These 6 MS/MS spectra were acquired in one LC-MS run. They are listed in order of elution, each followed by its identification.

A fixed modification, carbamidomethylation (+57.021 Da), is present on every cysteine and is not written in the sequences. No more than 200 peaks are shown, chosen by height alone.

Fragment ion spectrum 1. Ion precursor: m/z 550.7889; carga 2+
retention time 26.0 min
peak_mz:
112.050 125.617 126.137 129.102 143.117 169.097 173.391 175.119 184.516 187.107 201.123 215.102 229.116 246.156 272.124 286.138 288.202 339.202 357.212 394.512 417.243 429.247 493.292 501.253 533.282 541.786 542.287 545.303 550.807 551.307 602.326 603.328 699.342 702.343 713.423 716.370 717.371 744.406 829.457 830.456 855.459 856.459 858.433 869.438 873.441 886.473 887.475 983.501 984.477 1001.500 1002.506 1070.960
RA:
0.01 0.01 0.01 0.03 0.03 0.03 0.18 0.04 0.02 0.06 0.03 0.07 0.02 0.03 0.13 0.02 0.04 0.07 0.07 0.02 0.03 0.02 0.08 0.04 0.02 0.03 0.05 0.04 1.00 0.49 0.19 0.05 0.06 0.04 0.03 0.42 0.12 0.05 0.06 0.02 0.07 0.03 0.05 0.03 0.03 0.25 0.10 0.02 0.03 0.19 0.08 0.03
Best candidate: VDGLNGQELR (99%)
Chemical formula: C45H77N15O17; Mass error: +1.0 ppm; Bond coverage: 9 of 9; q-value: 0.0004; Observed mass: 1099.563 Da; Stretches of unproven order: none
Peak annotations: y6 = 716.370, y8 = 886.473, y9 = 1001.500, y5 = 602.326, b3 = 272.124, y6 isotope = 717.371, y8 isotope = 887.475, y9 isotope = 1002.506, b2 = 215.102, y6-NH3 = 699.342, y7 = 829.457, a2 = 187.107, y5 isotope = 603.328, y4 = 545.303, y1 = 175.119, y9^2+ = 501.253, y2 = 288.202, parent-H2O^2+ = 541.786, y3 = 417.243, y9-NH3 = 984.477, y8-NH3 = 869.438, y9-H2O = 983.501, internal-DGL = 286.138, y7 isotope = 830.456

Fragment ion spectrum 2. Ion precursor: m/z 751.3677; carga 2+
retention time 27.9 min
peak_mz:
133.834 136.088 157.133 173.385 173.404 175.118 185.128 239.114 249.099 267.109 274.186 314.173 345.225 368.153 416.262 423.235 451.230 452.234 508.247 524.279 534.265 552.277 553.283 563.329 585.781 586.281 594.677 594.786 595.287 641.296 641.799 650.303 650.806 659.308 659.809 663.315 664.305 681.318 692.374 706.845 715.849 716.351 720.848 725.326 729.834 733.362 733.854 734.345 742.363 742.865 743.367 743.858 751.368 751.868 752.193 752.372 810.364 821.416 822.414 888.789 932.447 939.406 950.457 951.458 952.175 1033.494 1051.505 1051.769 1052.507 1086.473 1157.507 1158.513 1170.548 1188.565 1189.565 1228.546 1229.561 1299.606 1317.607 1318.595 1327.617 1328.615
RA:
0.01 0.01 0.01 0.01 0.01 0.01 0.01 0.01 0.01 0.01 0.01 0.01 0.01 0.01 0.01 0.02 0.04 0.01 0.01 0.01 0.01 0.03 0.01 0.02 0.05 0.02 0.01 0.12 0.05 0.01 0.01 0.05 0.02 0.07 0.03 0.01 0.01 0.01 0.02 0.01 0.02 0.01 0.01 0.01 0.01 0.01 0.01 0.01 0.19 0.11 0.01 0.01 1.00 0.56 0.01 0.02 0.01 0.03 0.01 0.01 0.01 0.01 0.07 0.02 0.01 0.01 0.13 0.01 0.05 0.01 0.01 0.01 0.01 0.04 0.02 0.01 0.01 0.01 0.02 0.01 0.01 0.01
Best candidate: ALEHTEEEFAAVR (99%)
Chemical formula: C65H100N18O23; Mass error: -0.0 ppm; Bond coverage: 12 of 12; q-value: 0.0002; Observed mass: 1500.721 Da; Stretches of unproven order: none
Peak annotations: parent^2+ = 751.368, parent^2+ isotope = 751.868, parent-H2O^2+ = 742.363, y9 = 1051.505, y10^2+ = 594.786, parent-H2O^2+ isotope = 742.865, y8 = 950.457, y11^2+ = 659.308, y10^2+ isotope = 595.287, y10-H2O^2+ = 585.781, y11-H2O^2+ = 650.303, y9 isotope = 1052.507, y10 = 1188.565, b4 = 451.230, y7 = 821.416, y11^2+ isotope = 659.809, b5 = 552.277, y10-H2O^2+ isotope = 586.281, y11-H2O^2+ isotope = 650.806, y6 = 692.374, parent^2+ 2nd isotope = 752.372, y5 = 563.329, y8 isotope = 951.458, y12^2+ = 715.849, y10 isotope = 1189.565, a4 = 423.235, y11 = 1317.607, y1 = 175.118, internal-EH = 267.109, y12^2+ isotope = 716.351, b2 = 185.128, b11 = 1228.546, a2 = 157.133, y7 isotope = 822.414, b8 = 939.406, b10 = 1157.507, b6 = 681.318, b7 = 810.364, y9-H2O = 1033.494, b9 = 1086.473, y3 = 345.225, b12 = 1327.617, y4 = 416.262, y12-H2O^2+ = 706.845, internal-HT = 239.114, b6-H2O = 663.315, parent-H2O^2+ 2nd isotope = 743.367, b12 isotope = 1328.615, b4 isotope = 452.234, b5-H2O = 534.265, b3 = 314.173, internal-EH-H2O = 249.099, y10-H2O = 1170.548, b10 isotope = 1158.513, y8-H2O = 932.447, b5 isotope = 553.283, y11-H2O = 1299.606, y2 = 274.186, a5 = 524.279

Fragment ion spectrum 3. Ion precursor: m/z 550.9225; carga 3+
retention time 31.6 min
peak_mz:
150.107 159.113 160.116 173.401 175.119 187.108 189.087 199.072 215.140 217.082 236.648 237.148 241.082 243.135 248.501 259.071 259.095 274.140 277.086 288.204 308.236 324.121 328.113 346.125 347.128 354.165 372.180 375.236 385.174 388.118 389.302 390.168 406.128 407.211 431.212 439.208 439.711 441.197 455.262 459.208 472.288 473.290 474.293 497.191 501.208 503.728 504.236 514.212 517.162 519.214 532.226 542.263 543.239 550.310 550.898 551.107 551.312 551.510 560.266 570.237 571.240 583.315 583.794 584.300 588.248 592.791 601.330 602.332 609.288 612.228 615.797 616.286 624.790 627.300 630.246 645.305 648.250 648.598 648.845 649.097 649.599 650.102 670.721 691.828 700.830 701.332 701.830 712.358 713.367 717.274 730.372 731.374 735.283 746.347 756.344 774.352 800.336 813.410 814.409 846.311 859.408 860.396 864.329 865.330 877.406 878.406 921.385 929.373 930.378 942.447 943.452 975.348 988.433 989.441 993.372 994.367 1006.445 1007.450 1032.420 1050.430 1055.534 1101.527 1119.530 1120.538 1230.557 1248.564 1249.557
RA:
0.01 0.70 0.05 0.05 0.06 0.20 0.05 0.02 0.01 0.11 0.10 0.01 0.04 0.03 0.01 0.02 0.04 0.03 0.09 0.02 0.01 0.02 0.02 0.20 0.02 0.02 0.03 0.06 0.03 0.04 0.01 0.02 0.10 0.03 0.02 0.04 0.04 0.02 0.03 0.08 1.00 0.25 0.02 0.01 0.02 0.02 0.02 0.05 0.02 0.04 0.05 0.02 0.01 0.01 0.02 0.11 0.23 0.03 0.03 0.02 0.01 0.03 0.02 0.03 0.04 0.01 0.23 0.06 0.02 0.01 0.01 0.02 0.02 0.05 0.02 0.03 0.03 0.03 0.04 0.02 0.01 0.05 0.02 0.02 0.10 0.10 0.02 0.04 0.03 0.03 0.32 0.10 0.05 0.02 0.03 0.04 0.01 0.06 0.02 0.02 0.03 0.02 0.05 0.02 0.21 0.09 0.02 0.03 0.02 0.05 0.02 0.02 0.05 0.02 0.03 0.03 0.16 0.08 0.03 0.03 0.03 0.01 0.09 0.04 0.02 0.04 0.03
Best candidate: SVSEELEM(ox)EEPSLR (99%)
Chemical formula: C67H111N17O29S; Mass error: +0.1 ppm; Bond coverage: 12 of 13; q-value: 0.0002; Observed mass: 1649.746 Da; Stretches of unproven order: S1-V2
Peak annotations: y4 = 472.288, a2 = 159.113, y6 = 730.372, y4 isotope = 473.290, y5 = 601.330, y7 = 877.406, b2 = 187.108, internal-SEE = 346.125, y8 = 1006.445, internal-SE = 217.082, y4^2+ = 236.648, y6 isotope = 731.374, internal-EM(ox)E = 406.128, internal-EM(ox) = 277.086, y7 isotope = 878.406, y9 = 1119.530, internal-SEEL = 459.208, y8 isotope = 1007.450, y7-CH4SO = 813.410, y1 = 175.119, y3 = 375.236, y5 isotope = 602.332, internal-SE-CO = 189.087, y8-CH4SO = 942.447, b5 = 532.226, b6-H2O = 627.300, y8-H2O = 988.433, a2 isotope = 160.116, b5-H2O = 514.212, internal-EM(ox)E-H2O = 388.118, y9 isotope = 1120.538, y6-H2O = 712.358, y7^2+ = 439.208, internal-ELEM(ox) = 519.214, y10 = 1248.564, y7^2+ isotope = 439.711, internal-EE-H2O = 241.082, internal-EE = 259.095, b7 = 774.352, internal-EL = 243.135, y7-CH4SO^2+ = 407.211, y5-NH3 = 584.300, b4-H2O = 385.174, b9 = 1050.430, b6 = 645.305, b7-H2O = 756.344, y5-H2O = 583.315, b9-H2O = 1032.420, y9-CH4SO = 1055.534, y4-NH3 = 455.262, y10 isotope = 1249.557, y7-H2O = 859.408, y9^2+ = 560.266, b3 = 274.140, y6-H2O isotope = 713.367, y8-H2O isotope = 989.441, internal-LEM(ox) = 390.168, internal-SEE-H2O = 328.113, y7-CH4SO isotope = 814.409, y2 = 288.204, y4 2nd isotope = 474.293, y10^2+ = 624.790, b8 = 921.385, internal-SEE isotope = 347.128, y8-CH4SO isotope = 943.452, internal-SE-H2O = 199.072, y8^2+ = 503.728, y10-NH3^2+ = 616.286, y10-H2O = 1230.557, y10-CH4SO^2+ = 592.791, y9-H2O = 1101.527, internal-EL-CO = 215.140, y4^2+ isotope = 237.148

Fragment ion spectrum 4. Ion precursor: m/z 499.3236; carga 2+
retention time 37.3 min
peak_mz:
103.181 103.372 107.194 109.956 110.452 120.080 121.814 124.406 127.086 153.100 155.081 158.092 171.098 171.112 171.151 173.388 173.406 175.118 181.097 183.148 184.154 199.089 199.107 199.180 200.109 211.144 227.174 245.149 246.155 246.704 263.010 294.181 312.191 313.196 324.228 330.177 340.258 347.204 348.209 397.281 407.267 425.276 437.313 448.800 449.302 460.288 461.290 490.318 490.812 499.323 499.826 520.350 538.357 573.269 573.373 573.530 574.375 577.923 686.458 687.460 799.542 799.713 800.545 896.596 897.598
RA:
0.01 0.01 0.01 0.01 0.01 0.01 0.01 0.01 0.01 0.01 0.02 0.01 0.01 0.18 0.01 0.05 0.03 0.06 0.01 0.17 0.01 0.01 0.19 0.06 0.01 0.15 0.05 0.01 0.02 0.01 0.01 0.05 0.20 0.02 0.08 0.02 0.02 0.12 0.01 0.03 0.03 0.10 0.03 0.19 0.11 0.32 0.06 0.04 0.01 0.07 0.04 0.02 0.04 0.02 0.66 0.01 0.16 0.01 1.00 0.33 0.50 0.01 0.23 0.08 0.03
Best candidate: TPILLLTAR (99%)
Chemical formula: C46H84N12O12; Mass error: -0.5 ppm; Bond coverage: 8 of 8; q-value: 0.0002; Observed mass: 996.633 Da; Stretches of unproven order: none
Peak annotations: y6 = 686.458, y5 = 573.373, y7 = 799.542, y6 isotope = 687.460, y4 = 460.288, y7 isotope = 800.545, b3 = 312.191, b2 = 199.107, y8^2+ = 448.800, a2 = 171.112, internal-PI-CO = 183.148, y5 isotope = 574.375, internal-PI = 211.144, y3 = 347.204, y8^2+ isotope = 449.302, b4 = 425.276, y8 = 896.596, internal-PIL = 324.228, parent^2+ = 499.323, y1 = 175.118, y4 isotope = 461.290, internal-IL-CO = 199.180, internal-IL = 227.174, b3-H2O = 294.181, parent^2+ isotope = 499.826, parent-H2O^2+ = 490.318, b5 = 538.357, a4 = 397.281, y8 isotope = 897.598, internal-PILL = 437.313, b4-H2O = 407.267, internal-ILL = 340.258, y3-NH3 = 330.177, b3 isotope = 313.196, b5-H2O = 520.350, y2 = 246.155, b2 isotope = 200.109, b2-H2O = 181.097, y3 isotope = 348.209, parent-NH3^2+ = 490.812, internal-PI-CO isotope = 184.154, y1-NH3 = 158.092

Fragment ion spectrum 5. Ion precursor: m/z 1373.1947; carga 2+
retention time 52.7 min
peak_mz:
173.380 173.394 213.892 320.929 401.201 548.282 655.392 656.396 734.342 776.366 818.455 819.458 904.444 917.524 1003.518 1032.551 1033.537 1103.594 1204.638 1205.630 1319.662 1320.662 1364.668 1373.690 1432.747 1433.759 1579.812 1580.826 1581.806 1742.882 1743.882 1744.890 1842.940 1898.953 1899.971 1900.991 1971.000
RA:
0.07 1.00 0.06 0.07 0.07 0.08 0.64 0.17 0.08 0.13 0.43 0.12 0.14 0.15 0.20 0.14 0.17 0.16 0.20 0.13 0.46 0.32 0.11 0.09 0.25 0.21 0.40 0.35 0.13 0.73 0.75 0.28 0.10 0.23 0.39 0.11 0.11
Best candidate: ILDTAFDAGVYFIDTADVYPLGGGVR (90%)
Chemical formula: C127H189N29O39; Mass error: +1.9 ppm; Bond coverage: 11 of 25; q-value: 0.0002; Observed mass: 2744.375 Da; Stretches of unproven order: I1-G9, P20-R26
Peak annotations: y16 isotope = 1743.882, y16 = 1742.882, y7 = 655.392, y13 = 1319.662, y8 = 818.455, y15 = 1579.812, y15 isotope = 1580.826, y13 isotope = 1320.662, y16 2nd isotope = 1744.890, y14 = 1432.747, y14 isotope = 1433.759, y12 = 1204.638, b10 = 1003.518, y7 isotope = 656.396, y11 = 1103.594, y9 = 917.524, y10 = 1032.551, b9 = 904.444, y8 isotope = 819.458

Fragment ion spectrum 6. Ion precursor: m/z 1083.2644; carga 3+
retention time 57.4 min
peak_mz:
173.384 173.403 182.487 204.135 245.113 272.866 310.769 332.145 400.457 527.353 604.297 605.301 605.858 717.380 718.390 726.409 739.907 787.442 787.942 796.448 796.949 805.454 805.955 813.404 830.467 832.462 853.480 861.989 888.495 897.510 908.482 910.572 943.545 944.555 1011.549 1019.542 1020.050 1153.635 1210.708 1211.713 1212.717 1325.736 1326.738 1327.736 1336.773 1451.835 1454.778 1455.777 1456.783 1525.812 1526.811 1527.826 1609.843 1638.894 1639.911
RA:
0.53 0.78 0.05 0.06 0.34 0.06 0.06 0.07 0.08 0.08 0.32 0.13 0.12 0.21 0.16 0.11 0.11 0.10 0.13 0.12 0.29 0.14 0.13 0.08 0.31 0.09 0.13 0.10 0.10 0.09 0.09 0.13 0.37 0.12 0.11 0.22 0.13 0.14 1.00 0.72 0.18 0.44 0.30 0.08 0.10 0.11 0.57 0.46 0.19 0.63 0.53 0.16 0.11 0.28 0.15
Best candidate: AKLTIAQALNQALDSALAEDPAVIILGEDVGK (90%)
Chemical formula: C143H243N37O48; Mass error: +0.1 ppm; Bond coverage: 13 of 31; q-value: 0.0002; Observed mass: 3246.771 Da; Stretches of unproven order: A1-I5, A6-L9, N10-D14, S15-A16, P21-V23, G27-V30, G31-K32
Peak annotations: y12 = 1210.708, y12 isotope = 1211.713, y15 = 1525.812, y14 = 1454.778, y15 isotope = 1526.811, y14 isotope = 1455.777, y13 = 1325.736, y9 = 943.545, y6 = 604.297, y8 = 830.467, y13 isotope = 1326.738, b16-NH3^2+ = 796.949, y16 = 1638.894, b20^2+ = 1019.542, y7 = 717.380, y14 2nd isotope = 1456.783, y12 2nd isotope = 1212.717, y15 2nd isotope = 1527.826, y16 isotope = 1639.911, b16^2+ = 805.454, b9 = 910.572, b20^2+ isotope = 1020.050, b16^2+ isotope = 805.955, y6 isotope = 605.301, b17-NH3^2+ = 853.480, b16-H2O^2+ = 796.448, y9 isotope = 944.555, y12^2+ = 605.858, b14 = 1451.835, b14^2+ = 726.409, b17^2+ = 861.989, b18-H2O^2+ = 888.495, b18^2+ = 897.510, y13 2nd isotope = 1327.736, b5 = 527.353, y2 = 204.135

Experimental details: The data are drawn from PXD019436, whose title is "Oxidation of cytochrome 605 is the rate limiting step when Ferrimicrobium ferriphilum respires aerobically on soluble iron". The specimen is from Ferrimicrobium acidiphilum DSM 19497. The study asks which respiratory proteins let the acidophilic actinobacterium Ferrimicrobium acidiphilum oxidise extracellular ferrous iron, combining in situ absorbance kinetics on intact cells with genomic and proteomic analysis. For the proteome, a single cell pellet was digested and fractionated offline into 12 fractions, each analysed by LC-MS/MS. Conditions of this sample: run type: fraction series; strain: DSM 19497; material: cells; fraction: basic reverse phase fraction 03. Proteolysis was carried out with trypsin. The instrument in this experiment was Orbitrap Fusion; ions were fragmented by HCD.